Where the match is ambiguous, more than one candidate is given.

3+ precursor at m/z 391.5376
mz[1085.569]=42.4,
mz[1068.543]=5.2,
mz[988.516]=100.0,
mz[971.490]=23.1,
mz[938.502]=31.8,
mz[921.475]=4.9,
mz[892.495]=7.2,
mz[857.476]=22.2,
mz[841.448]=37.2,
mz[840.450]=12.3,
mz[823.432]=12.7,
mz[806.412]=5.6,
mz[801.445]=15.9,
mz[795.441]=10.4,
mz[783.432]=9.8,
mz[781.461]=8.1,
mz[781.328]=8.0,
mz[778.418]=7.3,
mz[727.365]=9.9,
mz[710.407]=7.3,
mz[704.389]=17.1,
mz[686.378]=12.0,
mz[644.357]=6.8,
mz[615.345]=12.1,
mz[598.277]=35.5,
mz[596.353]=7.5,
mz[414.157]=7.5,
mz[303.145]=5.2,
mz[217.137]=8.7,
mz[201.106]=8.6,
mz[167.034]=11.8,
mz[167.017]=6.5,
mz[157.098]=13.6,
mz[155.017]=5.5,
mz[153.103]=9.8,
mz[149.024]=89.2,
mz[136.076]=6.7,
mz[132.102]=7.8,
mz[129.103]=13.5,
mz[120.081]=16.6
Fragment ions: 303.145 y(2) +HF, 615.345 y(4) +RR, 857.476 y(6) +LE, 988.516 y(7) +M, 1085.569 y(8) +P, 727.365 y(5)-NH3, 840.450 y(6)-NH3, 971.490 y(7)-NH3, 1068.543 y(8)-NH3, 157.098 a(2), 783.432 int(PMLERR), 120.081 immonium F
ID: SPMLERRHF
Chance of being right: 99%
Monoisotopic mass: 1171.5920 Da; Mass error: -0.9 ppm; Explained intensity: 40%; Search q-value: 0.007; Taxon: Homo sapiens; Observed mass: 1171.591 Da

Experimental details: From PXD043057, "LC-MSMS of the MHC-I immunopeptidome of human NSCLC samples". The origin of the sample is Homo sapiens. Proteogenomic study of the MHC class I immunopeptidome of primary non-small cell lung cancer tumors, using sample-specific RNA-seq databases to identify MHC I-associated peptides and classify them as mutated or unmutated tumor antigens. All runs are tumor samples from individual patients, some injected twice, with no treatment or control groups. Recorded for this sample: material: lung tumor tissue; clinical group: non-small cell lung carcinoma; extract: MHC class I immunoprecipitation (W6/32), eluted peptides. The peptides were not produced by a protease digestion step. Instrument for these spectra: orbitrap.